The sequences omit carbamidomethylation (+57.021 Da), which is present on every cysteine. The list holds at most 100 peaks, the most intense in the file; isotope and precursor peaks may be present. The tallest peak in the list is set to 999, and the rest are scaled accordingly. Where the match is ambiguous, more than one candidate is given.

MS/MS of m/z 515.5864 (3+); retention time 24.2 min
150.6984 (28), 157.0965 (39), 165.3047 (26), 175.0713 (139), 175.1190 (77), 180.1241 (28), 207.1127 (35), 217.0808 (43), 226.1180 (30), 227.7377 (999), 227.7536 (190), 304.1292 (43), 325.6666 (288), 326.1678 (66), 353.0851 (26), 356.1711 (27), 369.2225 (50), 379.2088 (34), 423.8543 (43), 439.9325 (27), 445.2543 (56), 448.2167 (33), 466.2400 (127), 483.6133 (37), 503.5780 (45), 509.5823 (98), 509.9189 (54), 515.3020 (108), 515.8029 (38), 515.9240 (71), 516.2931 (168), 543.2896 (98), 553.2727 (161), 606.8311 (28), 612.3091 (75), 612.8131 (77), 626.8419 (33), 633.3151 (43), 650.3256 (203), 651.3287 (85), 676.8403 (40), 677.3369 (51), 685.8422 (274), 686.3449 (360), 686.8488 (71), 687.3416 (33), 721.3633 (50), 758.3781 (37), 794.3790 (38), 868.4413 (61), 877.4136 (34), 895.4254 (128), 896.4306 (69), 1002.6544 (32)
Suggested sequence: SSFSRVSGSPSSGFR - 99%
Calculated monoisotopic mass: 1543.7379 Da; Precursor mass error: -0.4 ppm; Explained intensity: 51%; Observed mass: 1543.737 Da; Residues whose order the peaks leave open: S4-S7, G8-S9, G13-F14
Fragment matches: b2 (175.0713) | y1 (175.1190) | b3-H2O (304.1292) | y6++ (325.6666) | y6++ isotope (326.1678) | y3 (379.2088) | b9++ (448.2167) | y4 (466.2400) | prec-H2O+++ (509.5823) | prec-H2O+++ isotope (509.9189) | y5 (553.2727) | y12++ (612.3091) | y12++ isotope (612.8131) | y6 (650.3256) | y6 isotope (651.3287) | y13-H2O++ (676.8403) | y13-NH3++ (677.3369) | y13++ (685.8422) | y13++ isotope (686.3449) | y13++ 2nd isotope (686.8488) | y8 (794.3790) | b9-H2O (877.4136) | b9 (895.4254) | b9 isotope (896.4306)

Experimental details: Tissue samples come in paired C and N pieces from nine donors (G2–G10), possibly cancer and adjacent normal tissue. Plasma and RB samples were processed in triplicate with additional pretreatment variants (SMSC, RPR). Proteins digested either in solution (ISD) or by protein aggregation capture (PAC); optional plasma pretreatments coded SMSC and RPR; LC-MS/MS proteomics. The peptides come from proteins digested with trypsin. The technique used to fragment the peptides was HCD.